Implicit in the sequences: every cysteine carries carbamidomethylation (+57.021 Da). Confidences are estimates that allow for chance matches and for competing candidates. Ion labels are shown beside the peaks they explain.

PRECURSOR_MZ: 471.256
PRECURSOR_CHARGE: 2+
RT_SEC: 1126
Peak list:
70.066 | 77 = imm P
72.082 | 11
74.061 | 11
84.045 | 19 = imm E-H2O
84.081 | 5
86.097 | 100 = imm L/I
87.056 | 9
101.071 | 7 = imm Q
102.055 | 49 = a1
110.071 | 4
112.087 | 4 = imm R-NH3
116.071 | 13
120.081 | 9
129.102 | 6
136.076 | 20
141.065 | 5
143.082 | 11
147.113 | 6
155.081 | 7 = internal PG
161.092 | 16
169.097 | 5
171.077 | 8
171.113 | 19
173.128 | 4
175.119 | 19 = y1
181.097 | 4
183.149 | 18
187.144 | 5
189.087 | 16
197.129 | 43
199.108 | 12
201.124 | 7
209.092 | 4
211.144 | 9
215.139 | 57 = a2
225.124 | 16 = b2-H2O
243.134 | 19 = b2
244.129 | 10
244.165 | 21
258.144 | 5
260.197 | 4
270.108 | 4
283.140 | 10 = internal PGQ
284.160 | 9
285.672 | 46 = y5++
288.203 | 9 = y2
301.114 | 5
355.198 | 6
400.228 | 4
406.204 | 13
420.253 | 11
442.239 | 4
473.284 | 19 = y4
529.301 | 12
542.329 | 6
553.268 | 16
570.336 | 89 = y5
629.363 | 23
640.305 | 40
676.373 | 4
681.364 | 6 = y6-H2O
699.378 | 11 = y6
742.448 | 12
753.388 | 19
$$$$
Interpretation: ELEPGQLR
Probability: 99%
Modified residues: none; Theoretical neutral mass: 940.4978 Da; Share of listed intensity explained: 53%; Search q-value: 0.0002; Source protein: DNA-binding protein (MXAN_7369, Q1CVU7); Neutral mass: 940.497 Da; Residues whose order the peaks leave open: E1-L2, G5-Q6

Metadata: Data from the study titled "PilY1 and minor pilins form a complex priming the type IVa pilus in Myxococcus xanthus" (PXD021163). The specimen is from Myxococcus xanthus DK 1622. Conditions of this sample: strain: DK1622 derivative. The protease here was trypsin. Measured on Q Exactive.